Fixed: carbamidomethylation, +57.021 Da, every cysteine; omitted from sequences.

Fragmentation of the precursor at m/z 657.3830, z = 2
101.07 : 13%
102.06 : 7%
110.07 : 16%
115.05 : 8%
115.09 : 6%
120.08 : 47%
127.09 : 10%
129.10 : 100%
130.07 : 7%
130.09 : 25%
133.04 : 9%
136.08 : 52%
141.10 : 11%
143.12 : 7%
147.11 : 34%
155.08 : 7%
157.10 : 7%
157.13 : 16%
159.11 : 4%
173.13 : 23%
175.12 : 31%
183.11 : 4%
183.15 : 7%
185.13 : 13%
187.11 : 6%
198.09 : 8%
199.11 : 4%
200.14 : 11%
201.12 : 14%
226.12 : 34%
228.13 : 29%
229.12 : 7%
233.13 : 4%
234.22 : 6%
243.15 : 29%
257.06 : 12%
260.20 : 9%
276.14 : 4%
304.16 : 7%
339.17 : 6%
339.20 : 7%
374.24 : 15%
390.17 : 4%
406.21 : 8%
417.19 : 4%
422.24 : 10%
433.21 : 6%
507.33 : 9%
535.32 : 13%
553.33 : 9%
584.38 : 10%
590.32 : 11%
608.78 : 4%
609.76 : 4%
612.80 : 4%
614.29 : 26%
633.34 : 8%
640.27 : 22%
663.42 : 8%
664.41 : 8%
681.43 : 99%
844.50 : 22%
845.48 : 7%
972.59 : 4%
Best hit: [+43.0058]-AINKYPPINLK
Reliability: very high, 99%
Modifications: carbamylation on the N-terminus
Molecular formula: C61H100N16O16
Intensity explained: 48%
Bond coverage: 9 of 10
Source protein: Collagen alpha-6(VI) chain (COL6A6, A6NMZ7)
Ions assigned:
101.07 : 13% "?"
102.06 : 7% "?"
110.07 : 16% "?"
115.05 : 8% "b1"
115.09 : 6% "?"
120.08 : 47% "?"
127.09 : 10% "?"
129.10 : 100% "y1-H2O"
130.07 : 7% "?"
130.09 : 25% "y1-NH3"
133.04 : 9% "?"
136.08 : 52% "imm. Y"
141.10 : 11% "?"
143.12 : 7% "?"
147.11 : 34% "y1"
155.08 : 7% "?"
157.10 : 7% "?"
157.13 : 16% "?"
159.11 : 4% "?"
173.13 : 23% "?"
175.12 : 31% "?"
183.11 : 4% "?"
183.15 : 7% "?"
185.13 : 13% "?"
187.11 : 6% "?"
198.09 : 8% "?"
199.11 : 4% "?"
200.14 : 11% "a2"
201.12 : 14% "?"
226.12 : 34% "?"
228.13 : 29% "b2"
229.12 : 7% "?"
233.13 : 4% "?"
234.22 : 6% "?"
243.15 : 29% "?"
257.06 : 12% "?"
260.20 : 9% "y2"
276.14 : 4% "?"
304.16 : 7% "?"
339.17 : 6% "?"
339.20 : 7% "?"
374.24 : 15% "y3"
390.17 : 4% "?"
406.21 : 8% "int(NKY)"
417.19 : 4% "?"
422.24 : 10% "int(PPIN)"
433.21 : 6% "?"
507.33 : 9% "?"
535.32 : 13% "int(PPINL)"
553.33 : 9% "?"
584.38 : 10% "y5"
590.32 : 11% "?"
608.78 : 4% "?"
609.76 : 4% "?"
612.80 : 4% "?"
614.29 : 26% "?"
633.34 : 8% "b5"
640.27 : 22% "?"
663.42 : 8% "?"
664.41 : 8% "y6-NH3"
681.43 : 99% "y6"
844.50 : 22% "y7"
845.48 : 7% "?"
972.59 : 4% "y8"

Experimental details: Organism of origin: Homo sapiens. Conditions of this sample: material: lung tissue; clinical group: adjacent non-tumor lung; method: label-free LC-MS/MS, Q Exactive, basic reversed-phase fractionation; fraction: bRPLC fraction 01. Peptides were generated by digestion with trypsin. Fragmentation mode: HCD.